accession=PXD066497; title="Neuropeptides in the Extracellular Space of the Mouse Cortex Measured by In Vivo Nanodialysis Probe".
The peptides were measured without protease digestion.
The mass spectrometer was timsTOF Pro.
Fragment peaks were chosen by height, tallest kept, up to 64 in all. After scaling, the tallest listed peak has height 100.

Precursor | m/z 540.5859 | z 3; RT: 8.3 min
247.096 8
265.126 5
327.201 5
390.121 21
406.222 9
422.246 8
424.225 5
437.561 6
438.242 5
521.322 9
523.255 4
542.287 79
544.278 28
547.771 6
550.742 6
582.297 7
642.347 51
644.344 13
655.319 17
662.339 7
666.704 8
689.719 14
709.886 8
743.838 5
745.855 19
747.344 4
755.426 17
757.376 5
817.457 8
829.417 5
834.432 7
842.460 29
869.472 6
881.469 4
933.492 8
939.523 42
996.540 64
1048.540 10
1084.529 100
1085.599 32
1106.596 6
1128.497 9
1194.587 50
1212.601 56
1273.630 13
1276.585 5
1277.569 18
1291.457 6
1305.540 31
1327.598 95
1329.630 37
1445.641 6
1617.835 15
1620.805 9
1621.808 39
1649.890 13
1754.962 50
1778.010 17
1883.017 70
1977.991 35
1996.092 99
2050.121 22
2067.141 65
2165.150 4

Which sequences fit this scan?
- EYDESGPSIVHRKC, 0.99

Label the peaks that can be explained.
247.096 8 ?
265.126 5 ?
327.201 5 ?
390.121 21 b3-H2O+
406.222 9 y3+
422.246 8 ?
424.225 5 ?
437.561 6 ?
438.242 5 ?
521.322 9 ?
523.255 4 ?
542.287 79 y10++
544.278 28 ?
547.771 6 ?
550.742 6 ?
582.297 7 ?
642.347 51 y5+
644.344 13 ?
655.319 17 y12-H2O++
662.339 7 ?
666.704 8 ?
689.719 14 ?
709.886 8 ?
743.838 5 ?
745.855 19 y13++
747.344 4 ?
755.426 17 y6+
757.376 5 ?
817.457 8 ?
829.417 5 ?
834.432 7 ?
842.460 29 y7+
869.472 6 ?
881.469 4 ?
933.492 8 ?
939.523 42 y8+
996.540 64 y9+
1048.540 10 ?
1084.529 100 ?
1085.599 32 ?
1106.596 6 ?
1128.497 9 ?
1194.587 50 y11-H2O+
1212.601 56 y11+
1273.630 13 ?
1276.585 5 ?
1277.569 18 ?
1291.457 6 ?
1305.540 31 ?
1327.598 95 ?
1329.630 37 ?
1445.641 6 ?
1617.835 15 ?
1620.805 9 ?
1621.808 39 ?
1649.890 13 ?
1754.962 50 ?
1778.010 17 ?
1883.017 70 ?
1977.991 35 ?
1996.092 99 ?
2050.121 22 ?
2067.141 65 ?
2165.150 4 ?

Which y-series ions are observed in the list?
y3, y5, y6, y7, y8, y9, y10, y11 and y13.

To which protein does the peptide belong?
Actin, cytoplasmic 2 (Actg1, P63260), residues 361 to 374 (shared; other genes: 1).

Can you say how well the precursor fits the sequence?
m/z calculated: 540.5876. Resulting error: -3.1 ppm.

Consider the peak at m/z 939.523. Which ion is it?
The signal at m/z 939.523 corresponds to y8+, namely the last 8 residues (PSIVHRKC), charge 1+.